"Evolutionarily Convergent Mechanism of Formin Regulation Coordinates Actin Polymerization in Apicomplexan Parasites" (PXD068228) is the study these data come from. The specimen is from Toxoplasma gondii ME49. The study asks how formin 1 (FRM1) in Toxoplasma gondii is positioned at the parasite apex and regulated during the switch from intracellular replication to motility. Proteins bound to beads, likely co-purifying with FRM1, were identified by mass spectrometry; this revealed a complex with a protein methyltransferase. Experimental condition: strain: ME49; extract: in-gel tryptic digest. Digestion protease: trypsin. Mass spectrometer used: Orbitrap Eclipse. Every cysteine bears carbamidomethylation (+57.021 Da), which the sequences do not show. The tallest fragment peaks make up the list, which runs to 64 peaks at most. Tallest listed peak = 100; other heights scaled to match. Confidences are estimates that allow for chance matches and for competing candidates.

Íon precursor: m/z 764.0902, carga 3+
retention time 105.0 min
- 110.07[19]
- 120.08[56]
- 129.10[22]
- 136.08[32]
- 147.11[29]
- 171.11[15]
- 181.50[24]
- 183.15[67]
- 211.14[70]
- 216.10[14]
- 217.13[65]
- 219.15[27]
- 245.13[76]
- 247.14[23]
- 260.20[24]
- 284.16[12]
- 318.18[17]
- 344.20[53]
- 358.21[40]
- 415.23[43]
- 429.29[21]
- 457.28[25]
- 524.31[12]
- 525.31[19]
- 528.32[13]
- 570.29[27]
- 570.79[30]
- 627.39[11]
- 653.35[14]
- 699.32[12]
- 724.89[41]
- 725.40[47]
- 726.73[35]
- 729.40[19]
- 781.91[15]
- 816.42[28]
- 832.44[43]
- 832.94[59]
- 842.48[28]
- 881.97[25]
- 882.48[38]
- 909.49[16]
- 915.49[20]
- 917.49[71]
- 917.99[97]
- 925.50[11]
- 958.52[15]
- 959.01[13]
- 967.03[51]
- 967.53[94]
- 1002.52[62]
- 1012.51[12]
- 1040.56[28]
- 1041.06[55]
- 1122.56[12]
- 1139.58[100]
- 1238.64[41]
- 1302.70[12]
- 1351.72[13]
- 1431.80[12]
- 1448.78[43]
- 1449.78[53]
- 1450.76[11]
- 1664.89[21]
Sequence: LPFVAVTNPLVHSVYETYLK
Conf.: 0.99
Alternatives: none found
Modifications: none | Formula: C110H168N24O29 | Share of listed intensity explained: 89% | Bonds covered: 17 of 19 | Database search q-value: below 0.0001 | Protein match: Protein-serine/threonine kinase (TGME49_318560, A0A125YPJ8) | Position in protein: 145-164 | Taxon: Toxoplasma gondii
Fragment matches: 147.11 -> y1 | 260.20 -> y2 | 524.31 -> y4 | 653.35 -> y5 | 816.42 -> y6 | 915.49 -> y7 | 1002.52 -> y8 | 1139.58 -> y9 | 570.29 -> y9++ | 1238.64 -> y10 | 1351.72 -> y11 | 1448.78 -> y12 | 724.89 -> y12++ | 781.91 -> y13++ | 832.44 -> y14++ | 881.97 -> y15++ | 917.49 -> y16++ | 967.03 -> y17++ | 1040.56 -> y18++ | 211.14 -> b2 | 358.21 -> b3 | 457.28 -> b4 | 528.32 -> b5 | 627.39 -> b6 | 842.48 -> b8 | 129.10 -> y1-H2O | 958.52 -> y17-NH3++ | 925.50 -> b17-H2O++ | 183.15 -> a2 | 429.29 -> a4 | 171.11 -> internal-VA | 216.10 -> internal-TN | 217.13 -> internal-PF-CO | 219.15 -> internal-FV-CO | 245.13 -> internal-PF | 247.14 -> internal-FV | 318.18 -> internal-FVA | 344.20 -> internal-PFV | 415.23 -> internal-PFVA | 110.07 -> imm H | 120.08 -> imm F | 136.08 -> imm Y | 570.79 -> y9++ 13C | 725.40 -> y12++ 13C | 832.94 -> y14++ 13C | 882.48 -> y15++ 13C | 917.99 -> y16++ 13C | 967.53 -> y17++ 13C | 1041.06 -> y18++ 13C | 1449.78 -> y12 13C